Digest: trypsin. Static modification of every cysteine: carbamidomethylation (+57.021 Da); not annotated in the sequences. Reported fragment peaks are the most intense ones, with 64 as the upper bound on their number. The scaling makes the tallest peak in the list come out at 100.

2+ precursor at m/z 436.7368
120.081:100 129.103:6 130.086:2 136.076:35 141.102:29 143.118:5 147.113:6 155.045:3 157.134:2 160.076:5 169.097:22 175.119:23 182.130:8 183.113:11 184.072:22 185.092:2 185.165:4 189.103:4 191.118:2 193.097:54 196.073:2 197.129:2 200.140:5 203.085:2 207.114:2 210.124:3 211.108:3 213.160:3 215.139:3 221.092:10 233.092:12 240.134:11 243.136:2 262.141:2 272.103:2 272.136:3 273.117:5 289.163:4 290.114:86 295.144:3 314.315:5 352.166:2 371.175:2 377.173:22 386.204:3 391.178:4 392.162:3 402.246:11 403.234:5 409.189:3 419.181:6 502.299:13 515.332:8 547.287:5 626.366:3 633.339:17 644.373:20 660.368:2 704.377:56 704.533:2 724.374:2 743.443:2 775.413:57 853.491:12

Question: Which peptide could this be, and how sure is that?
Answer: PAAMVLDR
Certainty: 0.99

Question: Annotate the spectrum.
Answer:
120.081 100 none
129.103 6 none
130.086 2 none
136.076 35 none
141.102 29 a2
143.118 5 none
147.113 6 none
155.045 3 none
157.134 2 none
160.076 5 none
169.097 22 b2
175.119 23 y1
182.130 8 none
183.113 11 none
184.072 22 none
185.092 2 none
185.165 4 none
189.103 4 none
191.118 2 none
193.097 54 none
196.073 2 none
197.129 2 none
200.140 5 none
203.085 2 none
207.114 2 none
210.124 3 none
211.108 3 none
213.160 3 none
215.139 3 none
221.092 10 none
233.092 12 none
240.134 11 b3
243.136 2 none
262.141 2 none
272.103 2 none
272.136 3 y2-H2O
273.117 5 y2-NH3
289.163 4 none
290.114 86 none
295.144 3 none
314.315 5 none
352.166 2 none
371.175 2 b4
377.173 22 none
386.204 3 y3-NH3
391.178 4 none
392.162 3 none
402.246 11 none
403.234 5 y3
409.189 3 none
419.181 6 none
502.299 13 y4
515.332 8 none
547.287 5 none
626.366 3 none
633.339 17 y5
644.373 20 none
660.368 2 none
704.377 56 y6
704.533 2 none
724.374 2 none
743.443 2 none
775.413 57 y7
853.491 12 none

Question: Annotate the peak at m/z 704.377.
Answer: m/z 704.377 is assigned as y6, that is, the last 6 residues (AMVLDR), charge 1+.

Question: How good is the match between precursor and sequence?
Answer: The error is +0.5 ppm, given a calculated m/z of 436.7366.